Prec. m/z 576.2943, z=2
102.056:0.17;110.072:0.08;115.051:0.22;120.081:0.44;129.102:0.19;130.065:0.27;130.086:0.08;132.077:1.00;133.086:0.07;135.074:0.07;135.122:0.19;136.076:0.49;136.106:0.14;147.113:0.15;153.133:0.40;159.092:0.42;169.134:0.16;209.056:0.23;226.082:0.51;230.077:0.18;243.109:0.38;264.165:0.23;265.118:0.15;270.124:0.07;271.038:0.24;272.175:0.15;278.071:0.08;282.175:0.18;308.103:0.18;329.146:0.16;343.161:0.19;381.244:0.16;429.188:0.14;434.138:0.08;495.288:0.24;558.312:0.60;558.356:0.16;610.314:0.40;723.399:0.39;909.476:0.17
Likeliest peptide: NQWIDNVEK(+6.02) (99%)
Mods: a heavy SILAC label on K9
Monoisotopic mass: 1150.5714 Da
Explained intensity: 46%
Bond coverage: 7 of 8
Source protein: Vinculin (Vcl, Q64727)
Residues: 700-708
Protein's organism: Mus musculus
Fragment matches:
y1 153.133
y2 282.175
y3 381.244
y4 495.288
y5 610.314
y6 723.399
y7 909.476
b2 243.109
b3 429.188
y1-H2O 135.122
y1-NH3 136.106
y2-H2O 264.165
b2-NH3 226.082
internal DNV 329.146
internal IDN 343.161
Imm-E 102.056
Imm-W 159.092

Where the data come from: The biological material was derived from Mus musculus. Experimental condition: treatment: germ-free. Enzyme: trypsin. These are HCD spectra.